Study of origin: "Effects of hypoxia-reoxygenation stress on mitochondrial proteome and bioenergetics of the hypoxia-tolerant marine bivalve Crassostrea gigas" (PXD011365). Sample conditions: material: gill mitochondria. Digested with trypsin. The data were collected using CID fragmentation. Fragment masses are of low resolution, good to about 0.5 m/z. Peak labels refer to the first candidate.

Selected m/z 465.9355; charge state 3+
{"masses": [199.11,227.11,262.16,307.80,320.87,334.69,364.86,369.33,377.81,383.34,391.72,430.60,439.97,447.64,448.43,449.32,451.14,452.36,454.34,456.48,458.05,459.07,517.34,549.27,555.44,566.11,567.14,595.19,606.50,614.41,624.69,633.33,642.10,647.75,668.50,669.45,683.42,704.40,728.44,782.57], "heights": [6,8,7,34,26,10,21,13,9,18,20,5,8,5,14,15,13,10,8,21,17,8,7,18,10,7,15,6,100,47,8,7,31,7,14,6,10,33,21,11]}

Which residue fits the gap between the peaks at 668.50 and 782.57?
With a residue mass of 114.04, asparagine (N) matches the gap of 114.07.

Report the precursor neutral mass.
By the relation M = (m/z − 1.00728) × 3, M is 1394.785 Da.

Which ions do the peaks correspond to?
y4+ 517.34 | y5+ +P 614.41 | y5++ 307.80 | y6+ +N 728.44 | y6++ 364.86 | y9++ +RLV 549.27 | y10++ +D 606.50 | y11++ +A 642.10 | b6+ 668.50 | b6++ 334.69 | b7+ +N 782.57 | b7++ 391.72 | b6+ isotope 669.45

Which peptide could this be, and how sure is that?
LADRLVNPEQIK
Assignment confidence: firm, 99%